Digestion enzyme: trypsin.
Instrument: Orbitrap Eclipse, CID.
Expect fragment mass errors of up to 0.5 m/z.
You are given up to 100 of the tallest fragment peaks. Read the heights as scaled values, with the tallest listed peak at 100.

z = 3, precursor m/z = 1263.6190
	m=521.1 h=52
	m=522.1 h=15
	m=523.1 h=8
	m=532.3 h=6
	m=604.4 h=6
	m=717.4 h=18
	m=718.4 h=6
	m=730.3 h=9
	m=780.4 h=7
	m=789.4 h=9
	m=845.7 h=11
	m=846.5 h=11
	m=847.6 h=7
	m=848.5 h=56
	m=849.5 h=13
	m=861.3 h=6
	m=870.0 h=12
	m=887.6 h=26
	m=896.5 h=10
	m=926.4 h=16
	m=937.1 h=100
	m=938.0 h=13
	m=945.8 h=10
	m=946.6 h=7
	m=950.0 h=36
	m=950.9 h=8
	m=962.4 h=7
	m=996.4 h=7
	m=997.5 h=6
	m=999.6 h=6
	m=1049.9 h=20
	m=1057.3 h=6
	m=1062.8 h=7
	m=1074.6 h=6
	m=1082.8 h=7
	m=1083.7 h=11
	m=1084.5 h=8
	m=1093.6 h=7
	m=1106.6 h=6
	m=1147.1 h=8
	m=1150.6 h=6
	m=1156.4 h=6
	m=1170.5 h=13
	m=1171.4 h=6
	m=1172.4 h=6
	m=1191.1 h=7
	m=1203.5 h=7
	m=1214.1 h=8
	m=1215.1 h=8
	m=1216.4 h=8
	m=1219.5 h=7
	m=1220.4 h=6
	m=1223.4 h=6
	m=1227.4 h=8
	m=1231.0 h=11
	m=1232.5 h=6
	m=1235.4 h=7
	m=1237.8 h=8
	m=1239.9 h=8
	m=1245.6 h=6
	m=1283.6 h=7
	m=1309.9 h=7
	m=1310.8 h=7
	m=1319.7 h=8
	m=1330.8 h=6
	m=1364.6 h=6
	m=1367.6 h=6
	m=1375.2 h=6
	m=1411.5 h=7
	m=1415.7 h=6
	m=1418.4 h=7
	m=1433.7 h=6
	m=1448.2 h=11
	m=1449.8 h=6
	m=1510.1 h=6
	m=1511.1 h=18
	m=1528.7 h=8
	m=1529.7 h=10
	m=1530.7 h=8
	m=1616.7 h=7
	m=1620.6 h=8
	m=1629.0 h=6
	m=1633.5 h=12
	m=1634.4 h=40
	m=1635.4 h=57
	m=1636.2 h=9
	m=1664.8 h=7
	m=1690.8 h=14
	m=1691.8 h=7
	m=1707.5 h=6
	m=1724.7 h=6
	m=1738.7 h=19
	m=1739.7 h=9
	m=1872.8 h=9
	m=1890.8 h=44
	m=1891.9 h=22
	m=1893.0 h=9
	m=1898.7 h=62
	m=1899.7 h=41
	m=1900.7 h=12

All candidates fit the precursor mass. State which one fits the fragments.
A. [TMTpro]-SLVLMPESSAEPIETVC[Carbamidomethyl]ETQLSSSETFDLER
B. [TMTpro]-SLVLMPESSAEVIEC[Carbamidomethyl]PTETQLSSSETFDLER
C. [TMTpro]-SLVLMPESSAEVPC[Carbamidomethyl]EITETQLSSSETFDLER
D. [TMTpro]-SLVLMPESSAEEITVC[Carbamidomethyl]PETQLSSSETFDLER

Candidate D. Matched b and y ions per candidate: 17 for A, 15 for B, 15 for C and 23 for D.

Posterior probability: 0.99
Ions assigned: y4 at 532.3; b3 at 604.4; b4 at 717.4; b4 13C at 718.4; y6 at 780.4; b12^2 at 789.4; b5 at 848.5; b5 13C at 849.5; y15^2 at 870.0; b14^2 at 896.5; b15-H2O^2 at 937.1; b15^2 or b6 at 945.8; y16^2 at 950.0; y8 at 996.4; y17^2 at 999.6; y18^2 at 1049.9; y19^2 at 1106.6; y10 at 1170.5; y10 13C at 1171.4; y21^2 at 1235.4; y11 at 1283.6; b10 at 1319.7; y12 at 1411.5; b13 at 1690.8; b13 13C at 1691.8; y15 at 1738.7; y15 13C at 1739.7; b15 at 1890.8; b15 13C at 1891.9; y16 at 1898.7; y16 13C at 1899.7